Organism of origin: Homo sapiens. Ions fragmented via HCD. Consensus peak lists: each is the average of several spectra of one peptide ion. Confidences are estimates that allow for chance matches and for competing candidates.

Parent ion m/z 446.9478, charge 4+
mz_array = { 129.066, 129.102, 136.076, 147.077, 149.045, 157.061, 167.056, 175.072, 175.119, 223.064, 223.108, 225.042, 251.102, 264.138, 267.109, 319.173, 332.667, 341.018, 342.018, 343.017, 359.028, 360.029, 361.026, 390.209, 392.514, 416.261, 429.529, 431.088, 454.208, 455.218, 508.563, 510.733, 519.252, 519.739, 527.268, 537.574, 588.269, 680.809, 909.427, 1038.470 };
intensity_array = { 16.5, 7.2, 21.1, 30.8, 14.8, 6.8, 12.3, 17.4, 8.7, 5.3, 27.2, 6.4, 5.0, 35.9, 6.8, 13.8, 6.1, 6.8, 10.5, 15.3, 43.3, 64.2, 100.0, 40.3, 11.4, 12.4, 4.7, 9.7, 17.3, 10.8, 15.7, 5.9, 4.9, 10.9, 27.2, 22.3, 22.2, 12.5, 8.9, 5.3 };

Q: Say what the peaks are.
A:
mz,ion
175.119,y1
319.173,y3
390.209,y4
527.268,y5
264.138,y5++
332.667,y6++
909.427,y9
455.218,y9++
1038.470,y10
519.739,y10++
588.269,y11++
392.514,y11+++
680.809,y13++
454.208,y13+++
508.563,y14+++
175.072,b2
510.733,y10-H2O++
157.061,b2-H2O
147.077,a2
223.108,internal-SY-CO
251.102,internal-SY
267.109,internal-HE
136.076,imm. Y

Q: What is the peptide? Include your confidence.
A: SSSYGQHESASHHASGR
Confidence: 99%

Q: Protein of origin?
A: Hornerin (HRNR, Q86YZ3), residues 864 to 880.

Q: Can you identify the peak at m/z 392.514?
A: m/z: 392.514 | Ion: y11+++ | Description: the last 11 residues (HESASHHASGR), charge 3+

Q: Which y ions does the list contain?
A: y1, y3, y4, y5, y6, y9, y10, y11, y13 and y14.